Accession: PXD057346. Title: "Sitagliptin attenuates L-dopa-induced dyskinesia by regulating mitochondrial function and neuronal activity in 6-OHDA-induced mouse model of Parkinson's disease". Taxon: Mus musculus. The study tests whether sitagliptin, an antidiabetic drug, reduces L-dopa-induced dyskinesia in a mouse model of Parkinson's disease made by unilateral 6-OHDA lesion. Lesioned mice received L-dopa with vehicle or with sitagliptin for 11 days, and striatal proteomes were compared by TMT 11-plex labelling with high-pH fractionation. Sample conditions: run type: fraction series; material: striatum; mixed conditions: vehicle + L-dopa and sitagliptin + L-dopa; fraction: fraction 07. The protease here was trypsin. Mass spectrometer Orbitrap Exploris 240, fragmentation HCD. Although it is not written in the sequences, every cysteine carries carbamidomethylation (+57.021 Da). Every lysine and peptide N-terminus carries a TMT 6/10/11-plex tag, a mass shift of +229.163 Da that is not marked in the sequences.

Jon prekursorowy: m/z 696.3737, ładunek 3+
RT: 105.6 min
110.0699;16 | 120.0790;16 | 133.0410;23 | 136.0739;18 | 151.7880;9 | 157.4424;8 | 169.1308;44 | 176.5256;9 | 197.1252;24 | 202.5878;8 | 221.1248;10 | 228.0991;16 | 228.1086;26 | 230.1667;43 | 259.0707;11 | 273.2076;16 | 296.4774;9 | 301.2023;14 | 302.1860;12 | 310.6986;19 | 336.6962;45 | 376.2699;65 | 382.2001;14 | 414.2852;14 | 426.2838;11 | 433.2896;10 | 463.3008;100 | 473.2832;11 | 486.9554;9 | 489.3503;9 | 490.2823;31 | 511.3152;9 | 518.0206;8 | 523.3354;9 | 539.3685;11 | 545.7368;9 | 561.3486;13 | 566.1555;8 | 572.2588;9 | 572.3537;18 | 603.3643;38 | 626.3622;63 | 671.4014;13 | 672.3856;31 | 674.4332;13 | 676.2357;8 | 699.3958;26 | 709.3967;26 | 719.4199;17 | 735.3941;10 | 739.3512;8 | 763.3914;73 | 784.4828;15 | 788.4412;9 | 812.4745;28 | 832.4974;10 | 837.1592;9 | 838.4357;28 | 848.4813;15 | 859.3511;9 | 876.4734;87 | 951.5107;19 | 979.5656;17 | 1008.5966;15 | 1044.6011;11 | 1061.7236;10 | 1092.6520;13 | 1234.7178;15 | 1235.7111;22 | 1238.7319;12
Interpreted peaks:
376.27 y(1)
463.30 y(2)
626.36 y(3)
490.28 b(2)
603.36 b(3)
763.39 b(4)
876.47 b(5)
709.40 y(4)-CH4SO
838.44 y(5)-CH4SO
426.28 b(2)-CH4SO
539.37 b(3)-CH4SO
699.40 b(4)-CH4SO
812.47 b(5)-CH4SO
1008.60 b(7)-CH4SO
735.39 a(4)
848.48 a(5)
133.04 imm(C(cam))
136.07 imm(Y)
230.17 tag ion
Call: LM(+15.99)LCLPVLEM(+15.99)YSK, high, 99%
Elemental formula: C88[13C]8H161N17[15N]2O25S3 | Calculated mass: 2086.1282 Da | Precursor mass error: -13.9 ppm | Cleavages seen: 7 of 12 | Protein match: Exocyst complex component 6B (Exoc6b, A6H5Z3) | Location: 133-145 | Taxon: Mus musculus | Observed mass: 2086.099 Da | Order not shown by the fragments: L1-M2, P6-M10